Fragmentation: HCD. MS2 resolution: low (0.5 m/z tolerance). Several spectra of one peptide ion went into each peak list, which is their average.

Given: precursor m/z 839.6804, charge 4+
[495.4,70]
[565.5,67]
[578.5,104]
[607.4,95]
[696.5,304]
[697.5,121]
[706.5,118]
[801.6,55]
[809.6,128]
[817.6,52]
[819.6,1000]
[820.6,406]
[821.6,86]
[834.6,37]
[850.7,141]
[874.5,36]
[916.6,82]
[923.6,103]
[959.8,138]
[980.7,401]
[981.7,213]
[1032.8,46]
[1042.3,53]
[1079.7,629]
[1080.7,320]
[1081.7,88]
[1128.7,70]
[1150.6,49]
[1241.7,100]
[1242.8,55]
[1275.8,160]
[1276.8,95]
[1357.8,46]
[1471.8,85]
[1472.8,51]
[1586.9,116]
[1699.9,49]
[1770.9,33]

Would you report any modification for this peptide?
The answer is no.

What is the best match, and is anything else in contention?
LLVHEQVPYPVYFALDDDNFGNLLADIHK, 0.99

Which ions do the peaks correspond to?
{"b7": 819.6, "b9": 1079.7, "b7 isotope": 820.6, "y9": 980.7, "b9 isotope": 1080.7, "y6": 696.5, "y9 isotope": 981.7, "b11": 1275.8, "y15++": 850.7, "y17++": 959.8, "y7": 809.6, "y6 isotope": 697.5, "y14": 1586.9, "y8": 923.6, "y11": 1241.7, "b11 isotope": 1276.8, "y13": 1471.8, "b8": 916.6, "y4-NH3": 495.4, "y5-H2O": 565.5, "b7-H2O": 801.6, "y11 isotope": 1242.8, "y13 isotope": 1472.8, "y15": 1699.9, "y16": 1770.9}

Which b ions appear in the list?
b7, b8, b9 and b11.

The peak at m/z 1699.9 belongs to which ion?
The ion y15 accounts for m/z 1699.9: the last 15 residues (LDDDNFGNLLADIHK), charge 1+.